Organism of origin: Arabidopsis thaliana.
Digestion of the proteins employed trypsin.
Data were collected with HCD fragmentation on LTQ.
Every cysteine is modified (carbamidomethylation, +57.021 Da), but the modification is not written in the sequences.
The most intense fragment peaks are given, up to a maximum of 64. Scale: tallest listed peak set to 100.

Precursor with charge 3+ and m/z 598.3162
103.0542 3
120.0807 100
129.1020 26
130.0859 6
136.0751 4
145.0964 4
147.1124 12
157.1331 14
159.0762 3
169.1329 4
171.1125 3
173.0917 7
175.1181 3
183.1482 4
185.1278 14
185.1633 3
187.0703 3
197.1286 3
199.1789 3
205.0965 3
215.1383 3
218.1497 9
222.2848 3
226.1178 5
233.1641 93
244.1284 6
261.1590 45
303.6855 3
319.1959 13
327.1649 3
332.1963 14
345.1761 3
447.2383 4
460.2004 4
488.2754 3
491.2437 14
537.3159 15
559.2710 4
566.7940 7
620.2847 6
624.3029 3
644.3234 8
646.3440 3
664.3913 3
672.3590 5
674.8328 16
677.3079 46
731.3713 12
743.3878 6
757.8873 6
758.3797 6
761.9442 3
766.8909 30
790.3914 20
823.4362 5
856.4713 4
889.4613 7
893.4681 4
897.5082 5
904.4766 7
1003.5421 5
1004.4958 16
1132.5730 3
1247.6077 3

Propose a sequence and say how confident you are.
FLALTDKDVLGEGDTAK (near certain)

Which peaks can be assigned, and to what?
120.0807 (F immonium), 129.1020 (y1-H2O), 130.0859 (y1-NH3), 145.0964 (int(TA-CO)), 147.1124 (y1), 157.1331 (int(LA-CO)), 159.0762 (int(GE-CO)), 171.1125 (int(LG)), 173.0917 (int(TA)), 185.1278 (int(LA)), 187.0703 (int(GE)), 197.1286 (int(LT-H2O)), 215.1383 (int(LT)), 218.1497 (y2), 233.1641 (a2), 244.1284 (int(DK)), 261.1590 (b2), 319.1959 (y3), 327.1649 (int(TDK-H2O)), 332.1963 (b3), 345.1761 (int(TDK)), 460.2004 (int(TDKD)), 491.2437 (y5), 566.7940 (y11++), 620.2847 (y6), 624.3029 (y12++), 674.8328 (y13++), 677.3079 (y7), 731.3713 (y14++), 757.8873 (y15-H2O++), 758.3797 (y15-NH3++), 766.8909 (y15++), 790.3914 (y8), 823.4362 (y16++), 889.4613 (y9), 904.4766 (b8), 1003.5421 (b9), 1004.4958 (y10), 1132.5730 (y11), 1247.6077 (y12)